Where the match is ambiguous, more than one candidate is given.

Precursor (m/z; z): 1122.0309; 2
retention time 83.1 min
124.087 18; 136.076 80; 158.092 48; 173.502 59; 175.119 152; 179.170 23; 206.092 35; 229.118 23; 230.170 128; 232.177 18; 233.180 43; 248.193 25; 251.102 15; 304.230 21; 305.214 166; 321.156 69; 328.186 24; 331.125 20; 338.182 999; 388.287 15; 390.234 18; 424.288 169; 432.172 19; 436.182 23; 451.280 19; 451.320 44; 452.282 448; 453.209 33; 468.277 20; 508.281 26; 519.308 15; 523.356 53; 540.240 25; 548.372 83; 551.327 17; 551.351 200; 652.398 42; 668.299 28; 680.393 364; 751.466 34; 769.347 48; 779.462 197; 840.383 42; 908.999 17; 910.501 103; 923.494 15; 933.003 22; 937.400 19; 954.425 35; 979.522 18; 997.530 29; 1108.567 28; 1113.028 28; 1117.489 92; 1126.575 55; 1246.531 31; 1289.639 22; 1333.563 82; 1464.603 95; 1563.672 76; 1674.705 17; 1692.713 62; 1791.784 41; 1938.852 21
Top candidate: [TMTpro]-FVEVMSEYNATQSDYR
Match confidence: 99%
Molecular formula: C92[13C]7H148N22[15N]2O33S | Monoisotopic mass: 2242.0537 Da | Precursor error: -2.9 ppm | Source protein: Syntaxin-1A (Stx1a, P32851) | Position in protein: 127-142 | Taxon: Rattus norvegicus | Neutral mass: 2242.047 Da | Order not shown by the fragments: none
Peak annotations: 338.182 [y2]; 452.282 [b1]; 680.393 [b3]; 551.351 [b2]; 779.462 [b4]; 424.288 [a1]; 305.214 [whole tag]; 175.119 [y1]; 910.501 [b5]; 1464.603 [y12]; 1117.489 [y9]; 1333.563 [y11]; 136.076 [immonium Y]; 1563.672 [y13]; 321.156 [y2-NH3]; 1692.713 [y14]; 1126.575 [b7]; 523.356 [a2]; 158.092 [y1-NH3]; 769.347 [y6]; 840.383 [y7]; 652.398 [a3]; 1791.784 [y15]; 954.425 [y8]; 751.466 [a4]; 453.209 [y3]; 1246.531 [y10]; 997.530 [b6]; 1108.567 [b7-H2O]; 1113.028 [p-H2O 2+]; 668.299 [y5]; 540.240 [y4]; 328.186 [VEV internal]; 229.118 [VE internal]; 436.182 [y3-NH3]; 1289.639 [b8]; 331.125 [QSD internal]; 432.172 [TQSD internal]; 937.400 [y8-NH3]; 979.522 [b6-H2O]; 1674.705 [y14-H2O]

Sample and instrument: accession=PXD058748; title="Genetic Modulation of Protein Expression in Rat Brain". This one is from Rattus norvegicus. Brain proteomes of two parental rat strains and 29 HXB/BXH recombinant inbred strains were profiled by TMT-based proteomics to map genetic regulation of protein expression. Runs are fractions of pooled TMT-labelled samples, so individual strains are mixed within each run. Digest: trypsin. Spectra were recorded on Orbitrap Fusion using HCD fragmentation.